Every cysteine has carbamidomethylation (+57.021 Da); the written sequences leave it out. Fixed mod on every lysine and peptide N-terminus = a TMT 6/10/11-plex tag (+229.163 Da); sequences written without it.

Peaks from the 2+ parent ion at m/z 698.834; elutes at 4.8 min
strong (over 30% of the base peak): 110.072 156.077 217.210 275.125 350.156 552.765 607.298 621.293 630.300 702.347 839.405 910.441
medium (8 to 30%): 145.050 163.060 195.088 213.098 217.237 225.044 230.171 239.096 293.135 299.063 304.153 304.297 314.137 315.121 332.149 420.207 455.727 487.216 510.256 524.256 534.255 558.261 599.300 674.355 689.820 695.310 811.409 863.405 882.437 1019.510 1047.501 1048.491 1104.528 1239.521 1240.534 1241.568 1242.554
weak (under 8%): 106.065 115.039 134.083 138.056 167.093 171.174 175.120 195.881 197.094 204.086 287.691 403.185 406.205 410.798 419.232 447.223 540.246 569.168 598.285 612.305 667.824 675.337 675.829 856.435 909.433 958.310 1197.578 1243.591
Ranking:
- GCSPAHAHGHH | 90%
Modifications: only the fixed ones | Molecular formula: C55[13C]4H86N21[15N]O16S | Calculated mass: 1395.6417 Da | Explained intensity: 64% | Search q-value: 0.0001
Annotated peaks:
y1	156.08
y2	293.14
y3	350.16
y4	487.22
y5	558.26
y6	695.31
y8	863.41
b2	447.22
b3	534.26
b5	702.35
b6	839.41
b6^2+	420.21
b7	910.44
b7^2+	455.73
b8	1047.50
b8^2+	524.26
b9	1104.53
b9^2+	552.77
b10	1241.57
b10^2+	621.29
y2-18	275.13
y3-18	332.15
a2	419.23
a5	674.36
a6	811.41
a8	1019.51
precursor-18^2+	689.82
internal-HG-28	167.09
internal-HG	195.09
internal-HAHG	403.19
immonium H	110.07
cleaved tag	230.17

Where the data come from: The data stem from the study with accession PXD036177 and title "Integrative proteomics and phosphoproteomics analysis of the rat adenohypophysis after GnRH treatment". Sample species: Rattus norvegicus. Conditions of this sample: material: adenohypophysis; multiplexed conditions: negative control and GnRH (gonadorelin) treated. The protein sample was treated with trypsin for digestion. How were the spectra acquired? On Q Exactive HF, using HCD.